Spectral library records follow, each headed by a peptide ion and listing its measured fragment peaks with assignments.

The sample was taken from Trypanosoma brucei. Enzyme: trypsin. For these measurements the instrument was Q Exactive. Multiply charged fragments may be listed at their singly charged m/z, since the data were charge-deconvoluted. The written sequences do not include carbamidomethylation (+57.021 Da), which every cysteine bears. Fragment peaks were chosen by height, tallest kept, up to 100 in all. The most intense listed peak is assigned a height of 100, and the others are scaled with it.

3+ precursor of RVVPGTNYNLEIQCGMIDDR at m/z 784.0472
Mz:2151.991, i:100
Mz:355.246, i:54, ann:b3+
Mz:1001.514, i:36, ann:b9+
Mz:866.350, i:35, ann:y7+
Mz:994.409, i:32, ann:y8+
Mz:1114.601, i:29, ann:b10+
Mz:2054.941, i:28
Mz:1107.494, i:27, ann:y9+
Mz:706.319, i:27, ann:y6+
Mz:1243.646, i:26, ann:b11+
Mz:290.146, i:26, ann:y2+
Mz:2133.977, i:22
Mz:724.411, i:21, ann:b7+
Mz:1619.760, i:20
Mz:175.119, i:18, ann:y1+
Mz:171.149, i:17, ann:internal VV-CO
Mz:887.476, i:16, ann:b8+
Mz:1782.825, i:16
Mz:1896.866, i:15
Mz:1236.537, i:15, ann:y10+
Mz:136.076, i:13, ann:Y immonium
Mz:977.383, i:12, ann:y8-NH3+
Mz:166.114, i:12
Mz:405.173, i:11, ann:y3+
Mz:327.251, i:11, ann:a3+
Mz:1997.916, i:11
Mz:518.257, i:10, ann:y4+
Mz:1505.720, i:10
Mz:976.399, i:9, ann:y8-H2O+
Mz:1098.486, i:8
Mz:331.221, i:8
Mz:647.277, i:8, ann:internal PGTNYN
Mz:889.405, i:7
Mz:1392.637, i:6
Mz:223.627, i:6
Mz:155.082, i:6, ann:internal PG
Mz:446.248, i:5
Mz:199.145, i:5, ann:internal VV
Mz:649.297, i:5, ann:y5+
Mz:630.253, i:5
Mz:1226.611, i:5, ann:b11-NH3+
Mz:256.129, i:5, ann:internal PGT
Mz:242.150, i:4, ann:internal IQ
Mz:533.238, i:4, ann:internal PGTNY
Mz:872.376, i:4
Mz:610.366, i:4, ann:b6+
Mz:859.476, i:4, ann:a8+
Mz:353.218, i:4, ann:internal VVPG
Mz:278.114, i:4, ann:internal NY
Mz:760.363, i:4
Mz:1245.637, i:3
Mz:505.240, i:3, ann:internal NYNL
Mz:370.173, i:3, ann:internal PGTN
Mz:632.307, i:3
Mz:1086.598, i:3
Mz:1349.623, i:3, ann:y11+
Mz:353.146, i:3
Mz:243.134, i:3, ann:internal LE
Mz:849.325, i:3, ann:y7-NH3+
Mz:228.135, i:3, ann:internal NL
Mz:1264.587, i:3
Mz:325.149, i:3, ann:y5++
Mz:1215.651, i:2, ann:a11+
Mz:1356.731, i:2, ann:b12+
Mz:1995.890, i:2, ann:y17+
Mz:622.328, i:2, ann:b11++
Mz:973.513, i:2
Mz:133.043, i:2, ann:C(cam) immonium
Mz:1226.629, i:2
Mz:349.100, i:2, ann:internal CGM
Mz:215.139, i:2, ann:internal LE-CO
Mz:102.055, i:2, ann:E immonium
Mz:281.141, i:2
Mz:743.339, i:2
Mz:754.358, i:2
Mz:127.087, i:2, ann:internal PG-CO
Mz:561.275, i:2
Mz:1219.510, i:2, ann:y10-NH3+
Mz:1357.716, i:2
Mz:1238.528, i:2
Mz:844.380, i:2
Mz:352.162, i:2
Mz:1622.748, i:2
Mz:1018.961, i:2
Mz:1216.638, i:2
Mz:428.236, i:2
Mz:200.139, i:2, ann:internal NL-CO
Mz:197.129, i:2, ann:internal VP
Mz:225.124, i:2, ann:internal LE-H2O
Mz:218.059, i:2, ann:internal CG
Mz:488.217, i:1
Mz:289.097, i:1, ann:internal QC
Mz:384.133, i:1
Mz:101.071, i:1, ann:Q immonium
Mz:131.119, i:1
Mz:984.496, i:1, ann:b9-NH3+
Mz:516.210, i:1
Mz:871.403, i:1
Mz:509.319, i:1, ann:b5+
Mz:801.865, i:1
Est. probability: 0.99

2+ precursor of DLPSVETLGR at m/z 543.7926
Mz:858.468, i:100, ann:y8+
Mz:761.415, i:47, ann:y7+
Mz:201.124, i:36, ann:a2+
Mz:674.383, i:27, ann:y6+
Mz:575.315, i:25, ann:y5+
Mz:660.310, i:20
Mz:143.118, i:19, ann:internal LG-CO
Mz:175.119, i:18, ann:y1+
Mz:185.092, i:13, ann:internal PS
Mz:446.272, i:12, ann:y4+
Mz:234.124, i:12
Mz:103.039, i:11
Mz:136.076, i:10
Mz:120.081, i:10
Mz:823.372, i:9
Mz:842.511, i:9
Mz:448.231, i:9
Mz:171.113, i:9, ann:internal LG
Mz:157.097, i:8, ann:internal PS-CO
Mz:215.139, i:7, ann:internal TL
Mz:784.455, i:6
Mz:167.082, i:6, ann:internal PS-H2O
Mz:913.502, i:6
Mz:319.139, i:6
Mz:771.399, i:5
Mz:266.150, i:5, ann:internal PSV-H2O
Mz:129.102, i:5
Mz:110.072, i:5
Mz:840.458, i:5, ann:y8-H2O+
Mz:229.119, i:4, ann:b2+
Mz:147.113, i:4
Mz:187.144, i:4, ann:internal TL-CO
Mz:183.113, i:4
Mz:228.134, i:4
Mz:284.161, i:4, ann:internal PSV
Mz:615.384, i:4
Mz:243.135, i:4
Mz:158.092, i:3, ann:y1-NH3+
Mz:271.177, i:3
Mz:130.065, i:3
Mz:260.197, i:3
Mz:262.119, i:3
Mz:413.203, i:3, ann:b4+
Mz:159.091, i:3
Mz:716.411, i:3
Mz:971.548, i:3, ann:y9+
Mz:743.410, i:3, ann:y7-H2O+
Mz:425.181, i:3
Mz:357.178, i:3
Mz:216.098, i:2
Mz:130.087, i:2
Mz:232.140, i:2, ann:y2+
Mz:147.065, i:2
Mz:329.182, i:2, ann:y6-NH3++
Mz:311.173, i:2
Mz:115.087, i:2
Mz:133.086, i:2
Mz:185.165, i:2
Mz:670.418, i:2
Mz:200.140, i:2
Mz:102.055, i:2, ann:E immonium
Mz:538.360, i:2
Mz:895.484, i:2
Mz:103.076, i:2
Mz:486.341, i:2
Mz:211.108, i:2, ann:b2-H2O+
Mz:141.103, i:2
Mz:129.066, i:2
Mz:330.659, i:2
Mz:213.160, i:2
Mz:1026.583, i:2
Mz:155.070, i:2
Mz:175.086, i:2
Mz:345.225, i:2, ann:y3+
Mz:173.129, i:2
Mz:197.128, i:2, ann:internal TL-H2O
Mz:169.134, i:2
Mz:101.071, i:2
Mz:116.071, i:2
Mz:896.471, i:2
Mz:557.304, i:2, ann:y5-H2O+
Mz:395.193, i:1, ann:b4-H2O+
Mz:217.098, i:1
Mz:111.044, i:1
Mz:366.145, i:1
Mz:199.181, i:1
Mz:188.103, i:1
Mz:326.174, i:1, ann:b3+
Mz:563.260, i:1
Mz:213.087, i:1
Mz:654.307, i:1
Mz:525.271, i:1
Mz:758.414, i:1
Mz:112.087, i:1, ann:R-NH3 immonium
Est. probability: 0.99

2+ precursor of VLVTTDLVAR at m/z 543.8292
Mz:874.501, i:100, ann:y8+
Mz:775.431, i:98, ann:y7+
Mz:185.165, i:78, ann:a2+
Mz:213.160, i:67, ann:b2+
Mz:674.386, i:28, ann:y6+
Mz:120.081, i:27
Mz:458.310, i:26, ann:y4+
Mz:573.336, i:13, ann:y5+
Mz:175.120, i:13, ann:y1+
Mz:129.102, i:12
Mz:201.123, i:12, ann:internal VT
Mz:373.251, i:10
Mz:136.076, i:10
Mz:843.496, i:9
Mz:987.580, i:8, ann:y9+
Mz:147.113, i:7
Mz:102.056, i:7
Mz:739.410, i:7
Mz:391.235, i:6
Mz:110.072, i:6
Mz:131.118, i:6
Mz:199.180, i:5
Mz:242.150, i:5
Mz:263.103, i:5
Mz:173.129, i:4, ann:internal VT-CO
Mz:856.489, i:4, ann:y8-H2O+
Mz:130.086, i:4
Mz:281.113, i:4
Mz:197.129, i:4
Mz:246.156, i:4, ann:y2+
Mz:225.124, i:4
Mz:215.139, i:3
Mz:345.224, i:3, ann:y3+
Mz:239.155, i:3
Mz:294.181, i:3
Mz:312.229, i:3, ann:b3+
Mz:235.108, i:3
Mz:858.414, i:3
Mz:207.113, i:3
Mz:953.541, i:3
Mz:217.134, i:2
Mz:158.093, i:2, ann:y1-NH3+
Mz:714.451, i:2
Mz:601.366, i:2
Mz:588.343, i:2
Mz:129.066, i:2
Mz:157.061, i:2
Mz:731.403, i:2
Mz:227.175, i:2
Mz:128.108, i:2
Mz:530.284, i:2
Mz:431.211, i:2, ann:internal TTDL
Mz:830.472, i:2
Mz:183.149, i:2
Mz:185.129, i:2
Mz:954.523, i:1
Mz:101.072, i:1
Mz:143.118, i:1
Mz:245.129, i:1
Mz:889.322, i:1
Mz:226.120, i:1
Mz:859.492, i:1
Mz:211.145, i:1
Mz:186.124, i:1
Mz:480.258, i:1
Mz:428.749, i:1, ann:y8-H2O++
Mz:112.088, i:1, ann:R-NH3 immonium
Est. probability: 0.99

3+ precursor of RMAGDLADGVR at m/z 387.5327
Mz:531.235, i:100, ann:b5+
Mz:331.209, i:43, ann:y3+
Mz:446.236, i:39, ann:y4+
Mz:644.318, i:26, ann:b6+
Mz:517.273, i:25, ann:y5+
Mz:175.119, i:16, ann:y1+
Mz:459.249, i:7
Mz:416.207, i:6, ann:b4+
Mz:158.093, i:4, ann:y1-NH3+
Mz:514.208, i:4, ann:b5-NH3+
Mz:359.186, i:4, ann:b3+
Mz:598.312, i:4
Mz:129.102, i:3
Mz:429.210, i:2, ann:y4-NH3+
Mz:428.226, i:2, ann:y4-H2O+
Mz:296.172, i:2
Mz:187.071, i:2, ann:internal AD
Mz:616.323, i:2, ann:a6+
Mz:157.109, i:2, ann:y1-H2O+
Mz:112.087, i:2, ann:R-NH3 immonium
Mz:314.183, i:2, ann:y3-NH3+
Mz:442.222, i:2
Mz:288.150, i:2, ann:b2+
Mz:274.187, i:2, ann:y2+
Mz:240.134, i:2
Mz:433.234, i:1
Mz:243.127, i:1
Mz:116.071, i:1
Mz:141.066, i:1
Mz:115.087, i:1
Mz:159.077, i:1, ann:internal AD-CO
Mz:355.070, i:1
Mz:244.093, i:1, ann:internal AGD
Mz:626.307, i:1, ann:b6-H2O+
Mz:272.123, i:1, ann:internal DGV
Mz:157.134, i:1
Mz:173.056, i:1, ann:internal GD
Mz:499.260, i:1, ann:y5-H2O+
Mz:183.112, i:1
Mz:257.160, i:1, ann:y2-NH3+
Est. probability: 0.99

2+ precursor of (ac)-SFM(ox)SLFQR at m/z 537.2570
Mz:120.081, i:100, ann:F immonium
Mz:299.061, i:70
Mz:650.365, i:62, ann:y5+
Mz:175.119, i:27, ann:y1+
Mz:259.108, i:27, ann:b2-H2O+
Mz:450.247, i:26, ann:y3+
Mz:733.401, i:25, ann:y6-CH4SO+
Mz:136.076, i:22
Mz:167.055, i:19
Mz:129.103, i:19
Mz:415.036, i:15
Mz:563.333, i:12, ann:y4+
Mz:193.098, i:12
Mz:797.397, i:12, ann:y6+
Mz:130.087, i:11
Mz:214.088, i:11
Mz:147.113, i:10
Mz:101.071, i:10, ann:Q immonium
Mz:159.092, i:10
Mz:303.177, i:9, ann:y2+
Mz:445.276, i:9
Mz:632.347, i:9, ann:y5-H2O+
Mz:277.118, i:9, ann:b2+
Mz:359.029, i:9
Mz:332.193, i:8
Mz:130.065, i:8
Mz:239.095, i:8
Mz:558.360, i:8
Mz:231.113, i:8
Mz:199.180, i:7
Mz:102.055, i:7, ann:a1+
Mz:201.124, i:6, ann:internal SL
Mz:364.132, i:6
Mz:218.150, i:6
Mz:614.387, i:5
Mz:149.045, i:5
Mz:344.975, i:4
Mz:779.383, i:4, ann:y6-H2O+
Mz:223.064, i:3
Mz:110.072, i:3
Mz:183.149, i:3
Mz:424.150, i:3, ann:b3+
Mz:227.175, i:3
Mz:669.397, i:3
Mz:215.138, i:3
Mz:254.151, i:3
Mz:286.152, i:3, ann:y2-NH3+
Mz:169.134, i:3
Mz:355.233, i:3
Mz:221.090, i:3
Mz:228.133, i:3
Mz:131.082, i:2
Mz:375.235, i:2
Mz:475.165, i:2
Mz:173.129, i:2, ann:internal SL-CO
Mz:440.737, i:2
Mz:104.053, i:2, ann:M immonium
Mz:185.164, i:2
Mz:197.129, i:2
Mz:159.078, i:2
Mz:404.231, i:2
Mz:295.112, i:2, ann:internal FM(ox)
Mz:207.113, i:2
Mz:227.102, i:2
Mz:249.122, i:2, ann:a2+
Mz:171.113, i:2
Mz:460.874, i:2
Mz:712.233, i:2
Mz:406.143, i:2, ann:b3-H2O+
Mz:129.066, i:2
Mz:290.115, i:2
Mz:242.152, i:2
Mz:129.111, i:1
Mz:762.389, i:1
Mz:158.092, i:1, ann:y1-NH3+
Mz:183.113, i:1, ann:internal SL-H2O
Mz:778.398, i:1
Mz:435.920, i:1
Mz:876.709, i:1
Mz:143.118, i:1
Mz:199.069, i:1
Mz:197.054, i:1
Mz:113.464, i:1
Mz:117.119, i:1
Mz:212.952, i:1
Mz:203.071, i:1
Mz:108.638, i:1
Est. probability: 0.99

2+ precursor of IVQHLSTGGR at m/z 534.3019
Mz:129.103, i:100
Mz:727.387, i:84, ann:y7+
Mz:110.072, i:74, ann:H immonium
Mz:272.172, i:55
Mz:136.076, i:55
Mz:477.241, i:46, ann:y5+
Mz:239.095, i:40
Mz:590.326, i:39, ann:y6+
Mz:838.426, i:38
Mz:855.444, i:36, ann:y8+
Mz:175.119, i:34, ann:y1+
Mz:130.086, i:34
Mz:173.092, i:34
Mz:102.056, i:32
Mz:147.113, i:31
Mz:777.376, i:30
Mz:419.221, i:28, ann:y8-H2O++
Mz:705.321, i:28
Mz:185.166, i:25, ann:a2+
Mz:101.072, i:25, ann:Q immonium
Mz:640.307, i:23
Mz:201.087, i:23
Mz:774.407, i:21
Mz:561.307, i:20
Mz:1119.494, i:19
Mz:225.043, i:18
Mz:634.290, i:17
Mz:299.063, i:17
Mz:167.055, i:15
Mz:225.098, i:15
Mz:528.916, i:14
Mz:155.081, i:14
Mz:838.410, i:13, ann:y8-NH3+
Mz:265.118, i:13
Mz:129.066, i:13
Mz:890.453, i:13
Mz:218.150, i:12
Mz:213.160, i:11, ann:b2+
Mz:954.507, i:10, ann:y9+
Mz:956.423, i:9
Mz:120.081, i:7
Mz:249.098, i:7
Mz:251.103, i:6
Mz:157.097, i:6
Mz:159.077, i:6
Mz:903.449, i:6
Mz:316.113, i:6
Mz:234.146, i:6
Mz:167.082, i:6
Mz:223.156, i:6
Mz:101.108, i:6
Mz:669.271, i:5
Mz:159.091, i:5
Mz:298.142, i:5
Mz:221.085, i:5
Mz:244.094, i:5
Mz:390.210, i:5, ann:y4+
Mz:289.162, i:4, ann:y3+
Mz:478.722, i:4
Mz:342.180, i:4
Mz:565.237, i:4
Mz:185.092, i:4
Mz:181.061, i:4
Mz:593.286, i:4
Mz:115.087, i:4
Mz:699.288, i:4
Mz:130.065, i:4
Mz:428.226, i:4, ann:y8++
Mz:966.437, i:4
Mz:226.118, i:3
Mz:699.802, i:3
Mz:187.109, i:3
Mz:961.497, i:3
Mz:113.071, i:3
Mz:213.087, i:3
Mz:932.488, i:3
Mz:531.263, i:3
Mz:466.240, i:3, ann:internal QHLS
Mz:156.077, i:3
Mz:479.216, i:3
Mz:663.315, i:3
Mz:417.254, i:3
Mz:644.251, i:3
Mz:141.102, i:3
Mz:617.311, i:3
Mz:303.212, i:3
Mz:195.089, i:3
Mz:421.694, i:2
Mz:158.093, i:2, ann:y1-NH3+
Mz:157.061, i:2
Mz:169.098, i:2
Mz:175.107, i:2
Mz:248.114, i:2
Mz:237.135, i:2
Mz:143.118, i:2
Mz:200.139, i:2
Mz:248.063, i:2
Mz:201.123, i:2
Mz:206.300, i:2
Mz:116.071, i:2
Est. probability: 0.99